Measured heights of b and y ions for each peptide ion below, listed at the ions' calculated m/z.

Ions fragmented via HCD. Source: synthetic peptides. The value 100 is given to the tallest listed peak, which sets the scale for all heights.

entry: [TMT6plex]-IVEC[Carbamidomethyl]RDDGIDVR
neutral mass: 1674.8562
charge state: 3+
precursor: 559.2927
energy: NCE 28
n,mz,intensity (%),label
1,175.119,4,y1
2,274.187,99,y2
3,343.254,2,b1
4,442.323,1,b2
5,444.252,1,b5++
6,501.766,3,b6++
7,553.256,13,y9++
8,571.365,7,b3
9,644.332,1,b9++
10,701.845,100,b10++
11,751.380,1,b11++
END

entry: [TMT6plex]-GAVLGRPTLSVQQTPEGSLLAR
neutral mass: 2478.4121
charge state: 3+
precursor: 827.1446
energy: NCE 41
n,mz,intensity (%),label
1,175.119,100,y1
2,246.156,13,y2
3,287.192,19,b1
4,358.229,33,b2
5,359.240,7,y3
6,392.256,14,b6++
7,421.740,4,y8++
8,457.297,49,b3
9,472.324,9,y4
10,491.306,5,b8++
11,547.848,3,b9++
12,559.356,7,y5
13,570.381,33,b4
14,591.364,25,b10++
15,616.378,57,y6
16,627.403,27,b5
17,640.898,25,b11++
18,704.927,44,b12++
19,745.420,13,y7
20,768.957,47,b13++
21,800.439,4,y15++
22,819.480,36,b14++
23,842.473,71,y8
24,932.528,8,b16++
25,943.521,24,y9
26,955.526,5,y18++
27,961.039,10,b17++
28,1004.555,11,b18++
29,1012.068,5,y19++
30,1061.603,7,y20++
31,1071.579,17,y10
32,1153.157,10,b21++
33,1199.638,16,y11
34,1298.706,8,y12
35,1385.738,13,y13
36,1408.847,6,b12
37,1498.822,7,y14
38,1696.923,11,y16
END

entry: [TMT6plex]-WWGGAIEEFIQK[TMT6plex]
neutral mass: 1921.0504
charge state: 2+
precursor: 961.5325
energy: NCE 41
n,mz,intensity (%),label
1,376.276,63,y1
2,416.250,100,b1
3,504.334,49,y2
4,602.329,26,b2
5,617.418,24,y3
6,659.350,15,b3
7,716.372,27,b4
8,764.487,19,y4
9,787.409,62,b5
10,893.529,13,y5
11,900.493,23,b6
12,1022.572,11,y6
13,1029.536,28,b7
14,1135.656,4,y7
15,1158.578,40,b8
16,1263.715,4,y9
17,1305.646,15,b9
18,1320.736,11,y10
19,1418.731,3,b10
20,1506.815,9,y11
END

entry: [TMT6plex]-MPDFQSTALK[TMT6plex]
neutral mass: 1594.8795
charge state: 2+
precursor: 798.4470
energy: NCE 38
n,mz,intensity (%),label
1,361.211,95,b1
2,376.276,100,y1
3,458.263,3,b2
4,489.360,41,y2
5,560.397,21,y3
6,573.290,42,b3
7,618.345,1,y9++
8,661.445,27,y4
9,720.359,6,b4
10,748.477,17,y5
11,848.417,7,b5
12,876.535,5,y6
13,935.449,5,b6
14,1023.604,11,y7
15,1036.497,3,b7
16,1107.534,5,b8
17,1138.631,2,y8
18,1220.618,3,b9
19,1235.683,16,y9
END

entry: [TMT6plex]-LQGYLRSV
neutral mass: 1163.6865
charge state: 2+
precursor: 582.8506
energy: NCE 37
n,mz,intensity (%),label
1,118.086,9,y1
2,205.118,31,y2
3,343.254,51,b1
4,361.219,9,y3
5,471.313,30,b2
6,474.303,5,y4
7,480.795,73,b6++
8,524.311,17,b7++
9,528.334,58,b3
10,637.367,5,y5
11,691.398,100,b4
12,694.388,28,y6
13,804.482,46,b5
14,822.447,54,y7
END

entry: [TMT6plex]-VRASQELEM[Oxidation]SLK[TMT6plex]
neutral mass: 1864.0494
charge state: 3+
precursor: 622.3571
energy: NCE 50
n,mz,intensity (%),label
1,243.174,17,b2++
2,278.692,6,b3++
3,322.208,11,b4++
4,329.239,35,b1
5,376.276,100,y1
6,386.237,23,b5++
7,450.759,72,b6++
8,485.340,10,b2
9,489.360,49,y2
10,507.301,18,b7++
11,556.377,4,b3
12,571.822,12,b8++
13,576.392,35,y3
14,643.409,33,b4
15,745.398,5,b11++
16,771.467,19,b5
17,900.510,40,b6
18,1013.594,4,b7
19,1142.637,6,b8
END

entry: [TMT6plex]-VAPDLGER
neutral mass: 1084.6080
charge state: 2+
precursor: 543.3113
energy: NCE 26
n,mz,intensity (%),label
1,175.119,14,y1
2,329.239,9,b1
3,400.276,8,b2
4,474.267,100,y4
5,612.355,91,b4
6,686.347,6,y6
7,725.440,5,b5
8,757.384,9,y7
9,782.461,4,b6
10,911.504,11,b7
END